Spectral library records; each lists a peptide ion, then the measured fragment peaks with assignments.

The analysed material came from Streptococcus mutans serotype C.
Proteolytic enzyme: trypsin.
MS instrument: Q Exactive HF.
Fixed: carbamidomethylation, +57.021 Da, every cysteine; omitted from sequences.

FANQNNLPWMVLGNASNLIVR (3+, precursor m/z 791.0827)
169.133	17	?
173.129	60	?
175.119	147	y1
183.149	23	internal LP-CO
185.165	30	internal VL-CO
186.087	18	internal AN
191.117	24	a2
199.181	34	?
201.123	63	?
203.121	33	?
211.144	30	internal LP
213.160	16	internal VL
215.139	16	?
217.137	55	?
219.112	24	b2
228.134	21	internal NL
229.095	19	internal NN
229.119	24	?
243.110	48	internal NQ
245.133	27	?
256.144	120	internal PW-CO
274.188	66	y2
284.139	218	internal PW
285.148	23	?
288.202	30	?
303.653	97	?
303.696	62	?
315.167	17	internal SNL
333.158	21	b3
356.192	23	internal LGNA
387.271	34	y3
401.695	29	?
415.180	97	internal PWM
461.210	21	b4
471.198	23	internal NQNN
500.357	32	y4
514.245	29	internal PWMV
523.270	20	?
529.272	19	?
543.271	17	?
584.278	54	?
614.398	70	y5
615.411	17	?
621.259	20	?
638.298	19	?
653.332	17	?
672.273	59	b6-NH3
688.394	59	?
689.296	57	b6
701.427	262	y6
757.350	26	?
768.334	96	?
772.471	139	y7
785.357	197	b7-NH3
792.927	67	?
802.380	253	b7
869.456	26	?
882.420	24	b8-NH3
886.508	260	y8
899.431	28	b8
918.451	23	?
924.502	32	?
926.505	137	y9-NH3
943.533	999	y9
954.479	21	?
1006.501	27	?
1034.075	60	?
1039.587	105	y10-NH3
1056.618	402	y10
1058.599	66	?
1068.482	92	b9-NH3
1085.515	139	b9
1086.501	83	?
1091.614	22	?
1138.619	25	?
1155.685	175	y11
1182.504	24	?
1199.529	28	b10-NH3
1216.534	64	b10
1286.696	62	?
1473.815	20	?
Reliability: almost certain